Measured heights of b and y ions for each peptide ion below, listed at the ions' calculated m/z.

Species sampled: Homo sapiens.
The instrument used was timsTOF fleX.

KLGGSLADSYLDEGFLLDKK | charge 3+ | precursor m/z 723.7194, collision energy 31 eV
390.235 , 67 <y3> | 556.345 , 100 <b6> | 616.403 , 92 <y5> | 627.382 , 27 <b7>
675.333 , 95 <b13++> | 742.409 , 99 <b8> | 807.406 , 62 <y14++> | 820.493 , 49 <y7>
829.441 , 46 <b9> | 949.535 , 49 <y8> | 964.486 , 23 <y18++> | 992.505 , 53 <b10>
1021.028 , 70 <y19++> | 1064.562 , 22 <y9> | 1177.646 , 33 <y10> | 1349.658 , 52 <b13>

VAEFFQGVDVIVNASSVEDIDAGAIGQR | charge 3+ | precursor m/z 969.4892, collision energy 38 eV
360.199 , 26 <y3> | 447.224 , 33 <b4> | 450.749 , 32 <y9++> | 473.283 , 53 <y4>
544.320 , 39 <y5> | 572.783 , 57 <y11++> | 594.292 , 34 <b5> | 601.342 , 22 <y6>
622.318 , 41 <y12++> | 665.833 , 61 <y13++> | 672.379 , 67 <y7> | 709.350 , 72 <y14++>
722.351 , 34 <b6> | 779.372 , 40 <b7> | 787.406 , 100 <y8> | 878.441 , 53 <b8>
900.490 , 16 <y9> | 907.966 , 77 <y18++> | 957.500 , 20 <y19++> | 993.468 , 40 <b9>
1015.517 , 21 <y10> | 1064.548 , 47 <y21++> | 1092.536 , 32 <b10> | 1144.559 , 35 <y11>
1157.088 , 37 <y23++> | 1205.620 , 16 <b11> | 1230.622 , 39 <y24++> | 1243.628 , 31 <y12>
1304.688 , 44 <b12> | 1330.660 , 20 <y13> | 1417.692 , 41 <y14> | 1602.772 , 21 <y16>

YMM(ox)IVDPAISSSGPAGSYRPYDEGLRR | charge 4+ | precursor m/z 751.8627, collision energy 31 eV
295.111 , 34 <b2> | 315.688 , 66 <y5++> | 442.146 , 76 <b3> | 555.231 , 75 <b4>
654.299 , 60 <b5> | 745.395 , 61 <y6> | 769.326 , 54 <b6> | 818.913 , 100 <y14++>
847.424 , 45 <y15++> | 934.456 , 87 <y17++> | 937.416 , 51 <b8> | 977.972 , 65 <y18++>
1005.511 , 55 <y8> | 1034.514 , 55 <y19++> | 1070.032 , 43 <y20++> | 1118.559 , 75 <y21++>
1176.072 , 56 <y22++> | 1225.607 , 89 <y23++>

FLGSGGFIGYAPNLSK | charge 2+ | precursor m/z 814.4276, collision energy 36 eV
261.160 , 10 <b2> | 318.181 , 14 <b3> | 347.229 , 17 <y3> | 405.213 , 21 <b4>
461.272 , 13 <y4> | 462.235 , 25 <b5> | 519.256 , 3 <b6> | 558.325 , 37 <y5>
629.362 , 44 <y6> | 666.325 , 18 <b7> | 779.409 , 26 <b8> | 792.425 , 58 <y7>
836.430 , 26 <b9> | 849.446 , 100 <y8> | 962.531 , 31 <y9> | 999.493 , 3 <b10>
1070.531 , 12 <b11> | 1109.599 , 19 <y10> | 1166.620 , 19 <y11> | 1167.583 , 20 <b12>
1223.642 , 17 <y12> | 1281.626 , 17 <b13> | 1310.674 , 12 <y13> | 1367.695 , 11 <y14>
1394.710 , 9 <b14>

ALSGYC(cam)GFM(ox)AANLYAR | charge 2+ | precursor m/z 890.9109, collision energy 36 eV
409.219 , 100 <y3> | 636.346 , 42 <y5> | 707.383 , 60 <y6> | 778.421 , 54 <y7>
925.456 , 52 <y8> | 1129.546 , 43 <y10> | 1145.475 , 10 <b11> | 1289.577 , 92 <y11>
1452.640 , 10 <y12>

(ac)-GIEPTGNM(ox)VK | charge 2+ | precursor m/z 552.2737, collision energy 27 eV
665.329 , 100 <y6> | 711.331 , 38 <b7> | 762.381 , 11 <y7> | 891.424 , 64 <y8>
957.435 , 81 <b9> | 1004.508 , 27 <y9>

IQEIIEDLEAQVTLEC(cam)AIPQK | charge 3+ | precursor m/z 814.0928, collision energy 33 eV
275.171 , 43 <y2> | 371.193 , 54 <b3> | 372.224 , 81 <y3> | 484.277 , 70 <b4>
485.308 , 23 <y4> | 530.279 , 25 <y9++> | 556.345 , 48 <y5> | 579.813 , 100 <y10++>
597.361 , 9 <b5> | 716.376 , 41 <y6> | 726.403 , 26 <b6> | 743.882 , 47 <y13++>
800.424 , 89 <y14++> | 841.430 , 24 <b7> | 845.419 , 10 <y7> | 954.514 , 66 <b8>
958.503 , 67 <y8> | 979.001 , 42 <y17++> | 1035.543 , 50 <y18++> | 1059.550 , 23 <y9>
1083.557 , 38 <b9> | 1100.064 , 62 <y19++> | 1154.594 , 38 <b10> | 1158.619 , 62 <y10>
1282.652 , 9 <b11> | 1286.677 , 55 <y11> | 1357.714 , 68 <y12> | 1381.721 , 28 <b12>

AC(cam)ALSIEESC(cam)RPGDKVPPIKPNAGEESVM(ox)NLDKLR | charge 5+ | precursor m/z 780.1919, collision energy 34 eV
303.112 , 100 <b3> | 416.196 , 70 <b4> | 416.298 , 80 <y3> | 503.228 , 64 <b5>
531.325 , 63 <y4> | 644.409 , 65 <y5> | 675.340 , 64 <y11++> | 745.355 , 86 <b7>
758.452 , 44 <y6> | 844.917 , 72 <y15++> | 887.417 , 93 <b16++> | 905.487 , 58 <y7>
908.965 , 75 <y16++> | 1062.560 , 58 <y19++>

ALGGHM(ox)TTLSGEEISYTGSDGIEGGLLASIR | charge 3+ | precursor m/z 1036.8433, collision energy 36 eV
375.235 , 53 <y3> | 436.230 , 79 <b5> | 446.272 , 29 <y4> | 650.796 , 100 <b13++>
672.440 , 53 <y6> | 786.483 , 12 <y8> | 898.445 , 40 <b9> | 915.526 , 66 <y9>
954.936 , 91 <b19++> | 1097.502 , 67 <b22++> | 1162.023 , 44 <b23++> | 1171.541 , 61 <b12>
1344.712 , 51 <y14> | 1367.647 , 52 <b28++> | 1445.759 , 11 <y15>

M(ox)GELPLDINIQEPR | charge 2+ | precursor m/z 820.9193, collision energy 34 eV
334.107 , 32 <b3> | 401.214 , 66 <y3> | 447.191 , 63 <b4> | 529.273 , 61 <y4>
642.357 , 72 <y5> | 657.328 , 72 <b6> | 756.400 , 46 <y6> | 772.355 , 64 <b7>
869.484 , 13 <y7> | 885.439 , 68 <b8> | 984.511 , 82 <y8> | 999.482 , 29 <b9>
1097.595 , 100 <y9> | 1112.566 , 12 <b10> | 1194.648 , 70 <y10> | 1307.732 , 29 <y11>
1493.796 , 30 <y13>

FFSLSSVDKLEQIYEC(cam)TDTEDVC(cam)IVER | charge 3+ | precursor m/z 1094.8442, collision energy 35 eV
403.230 , 14 <y3> | 495.260 , 100 <b4> | 516.314 , 78 <y4> | 676.345 , 62 <y5>
813.343 , 43 <y13++> | 890.440 , 92 <y7> | 894.874 , 17 <y14++> | 1019.483 , 72 <y8>
1120.530 , 20 <y9> | 1132.525 , 14 <b19++> | 1304.094 , 86 <b22++> | 1440.651 , 60 <b24++>

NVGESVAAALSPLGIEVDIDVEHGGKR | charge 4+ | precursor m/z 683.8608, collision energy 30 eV
400.183 , 27 <b4> | 417.257 , 28 <y4> | 505.773 , 30 <y9++> | 554.316 , 32 <y5>
563.286 , 33 <y10++> | 586.283 , 22 <b6> | 612.820 , 34 <y11++> | 657.320 , 36 <b7>
677.341 , 39 <y12++> | 683.358 , 21 <y6> | 728.357 , 41 <b8> | 733.884 , 54 <y13++>
762.394 , 15 <y14++> | 782.427 , 15 <y7> | 799.394 , 21 <b9> | 818.936 , 35 <y15++>
867.463 , 74 <y16++> | 897.454 , 9 <y8> | 910.979 , 100 <y17++> | 912.479 , 54 <b10>
967.521 , 49 <y18++> | 999.511 , 24 <b11> | 1003.039 , 26 <y19++> | 1010.538 , 59 <y9>
1038.558 , 79 <y20++> | 1074.076 , 15 <y21++> | 1125.565 , 24 <y10> | 1224.633 , 21 <y11>
1266.669 , 5 <b14>

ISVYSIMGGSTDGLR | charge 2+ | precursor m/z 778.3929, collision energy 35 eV
300.192 , 24 <b3> | 345.224 , 12 <y3> | 463.255 , 9 <b4> | 550.287 , 8 <b5>
561.299 , 14 <y5> | 648.331 , 31 <y6> | 663.371 , 26 <b6> | 705.353 , 49 <y7>
762.374 , 100 <y8> | 794.412 , 31 <b7> | 851.433 , 35 <b8> | 893.415 , 57 <y9>
908.455 , 16 <b9> | 1006.499 , 22 <y10> | 1093.531 , 24 <y11> | 1096.534 , 10 <b11>
1256.594 , 24 <y12> | 1355.662 , 13 <y13>

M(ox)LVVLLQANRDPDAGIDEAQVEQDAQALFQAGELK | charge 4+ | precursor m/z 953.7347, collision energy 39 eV
360.195 , 35 <b3> | 446.261 , 28 <y4> | 453.258 , 37 <y8++> | 459.264 , 19 <b4>
517.298 , 32 <y5> | 552.806 , 24 <y10++> | 572.348 , 11 <b5> | 577.839 , 25 <b10++>
588.325 , 10 <y11++> | 635.353 , 21 <b11++> | 645.357 , 61 <y6> | 645.838 , 11 <y12++>
685.432 , 25 <b6> | 709.867 , 17 <y13++> | 741.393 , 24 <b13++> | 774.389 , 33 <y14++>
776.911 , 23 <b14++> | 792.425 , 100 <y7> | 805.422 , 25 <b15++> | 813.490 , 5 <b7>
823.923 , 28 <y15++> | 861.964 , 3 <b16++> | 884.527 , 14 <b8> | 905.509 , 92 <y8>
919.477 , 17 <b17++> | 976.546 , 35 <y9> | 983.999 , 41 <b18++> | 998.570 , 7 <b9>
1019.517 , 27 <b19++> | 1083.547 , 31 <b20++> | 1104.605 , 13 <y10> | 1130.558 , 21 <y21++>
1133.081 , 38 <b21++> | 1154.671 , 23 <b10> | 1175.642 , 13 <y11> | 1197.602 , 25 <b22++>
1261.631 , 14 <b23++> | 1269.698 , 9 <b11> | 1272.117 , 26 <y24++> | 1290.669 , 11 <y12>
1354.663 , 14 <b25++> | 1366.751 , 7 <b12> | 1418.693 , 22 <b26++> | 1418.727 , 10 <y13>
1454.211 , 7 <b27++> | 1481.778 , 14 <b13> | 1547.770 , 17 <y14> | 1552.815 , 8 <b14>
1646.838 , 3 <y15>